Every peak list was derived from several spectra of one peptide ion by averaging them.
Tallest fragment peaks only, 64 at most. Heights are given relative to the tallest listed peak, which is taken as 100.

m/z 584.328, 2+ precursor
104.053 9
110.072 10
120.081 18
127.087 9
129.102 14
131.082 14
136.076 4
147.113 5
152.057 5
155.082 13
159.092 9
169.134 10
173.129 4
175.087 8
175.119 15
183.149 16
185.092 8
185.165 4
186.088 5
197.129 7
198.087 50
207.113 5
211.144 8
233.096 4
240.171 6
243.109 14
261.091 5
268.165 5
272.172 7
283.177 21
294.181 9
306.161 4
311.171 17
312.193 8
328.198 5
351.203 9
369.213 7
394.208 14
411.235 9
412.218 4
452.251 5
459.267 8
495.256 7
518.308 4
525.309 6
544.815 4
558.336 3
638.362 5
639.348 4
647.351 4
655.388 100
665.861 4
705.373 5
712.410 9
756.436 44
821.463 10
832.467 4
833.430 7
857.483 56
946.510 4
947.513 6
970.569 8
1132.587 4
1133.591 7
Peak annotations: [(175.119, "y1 +R"), (459.267, "y5"), (558.336, "y6 +V"), (655.388, "y7 +P"), (328.198, "y7^2"), (756.436, "y8 +T"), (857.483, "y9 +T"), (970.569, "y10 +L"), (198.087, "b2 +[Carbamyl]-GP"), (311.171, "b3 +L"), (412.218, "b4 +T"), (638.362, "y7-17"), (525.309, "y11-18^2"), (394.208, "b4-18"), (495.256, "b5-18"), (283.177, "a3"), (169.134, "PV-28 internal"), (183.149, "PL-28 internal"), (197.129, "PV internal"), (211.144, "PL internal"), (294.181, "PLT-18 internal"), (312.193, "PLT internal")]
Leading candidate: [Carbamyl]-GPLTTPVGGGIR 99%
Cleavages seen: 7 of 11
From protein: Isocitrate dehydrogenase [NADP] (icd, P08200)
Stretches of unproven order: G1-P2, G8-I11

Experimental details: The biological source of the sample is Escherichia coli. Fragmentation mode: HCD.